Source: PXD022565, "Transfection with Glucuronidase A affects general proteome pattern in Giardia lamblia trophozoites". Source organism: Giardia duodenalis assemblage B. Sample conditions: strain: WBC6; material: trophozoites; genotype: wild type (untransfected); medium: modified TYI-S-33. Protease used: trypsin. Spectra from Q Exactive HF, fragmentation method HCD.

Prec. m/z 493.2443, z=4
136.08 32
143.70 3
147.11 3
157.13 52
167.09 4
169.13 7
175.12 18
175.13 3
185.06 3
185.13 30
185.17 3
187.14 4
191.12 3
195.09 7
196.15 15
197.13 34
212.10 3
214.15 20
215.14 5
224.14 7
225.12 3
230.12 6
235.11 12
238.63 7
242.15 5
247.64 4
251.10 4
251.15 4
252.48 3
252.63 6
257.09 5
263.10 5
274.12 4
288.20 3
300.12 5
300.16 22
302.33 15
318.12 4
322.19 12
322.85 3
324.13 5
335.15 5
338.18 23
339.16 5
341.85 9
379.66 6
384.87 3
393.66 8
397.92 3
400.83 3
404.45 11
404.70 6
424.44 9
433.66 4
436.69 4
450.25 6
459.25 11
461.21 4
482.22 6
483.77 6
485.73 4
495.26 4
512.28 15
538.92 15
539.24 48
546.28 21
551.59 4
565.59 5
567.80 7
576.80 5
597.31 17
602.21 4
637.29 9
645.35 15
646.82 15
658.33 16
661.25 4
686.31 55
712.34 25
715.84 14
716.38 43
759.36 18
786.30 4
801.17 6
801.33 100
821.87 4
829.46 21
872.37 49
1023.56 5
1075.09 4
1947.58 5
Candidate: QINPSDYEGHLAVSHFR
Assignment confidence: firm, 99%
Also possible: nothing close
Error: +2.0 ppm | Intensity explained: 55% | Bonds covered: 15 of 16 | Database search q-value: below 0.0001 | Protein's organism: Giardia duodenalis | Observed mass: 1968.948 Da | Residues whose order the peaks leave open: Q1-I2
Peaks accounted for: 801.33 b7-NH3 | 157.13 internal-LA-CO | 716.38 y6 | 136.08 Imm-Y | 185.13 internal-LA | 338.18 b3-H2O | 829.46 y7 | 546.28 y4 | 214.15 a2 | 175.12 y1 | 759.36 y13 2+ | 658.33 y11 2+ | 538.92 y14 3+ | 512.28 y9 2+ | 645.35 y5 | 715.84 y12 2+ | 322.19 y2 | 459.25 y3 | 404.45 y14 4+ | 637.29 b6-H2O | 341.85 y9 3+ | 195.09 internal-GH | 567.80 y10-H2O 2+ | 224.14 b2-H2O | 230.12 y3 2+ | 404.70 y14 4+ isotope | 483.77 y8 2+ | 324.13 internal-EGH | 1023.56 y9 | 339.16 b3-NH3 | 576.80 y10 2+ | 300.12 internal-PSD | 242.15 b2 | 167.09 internal-GH-CO | 251.15 internal-HL | 225.12 b2-NH3 | 322.85 y8 3+ | 384.87 y10 3+ | 212.10 internal-NP
Looks chimeric with: LC[Carbamidomethyl]DFGFAR, charge 2, m/z 493.23; its peaks: 450.25 y4 | 597.31 y5 | 712.34 y6 | 872.37 y7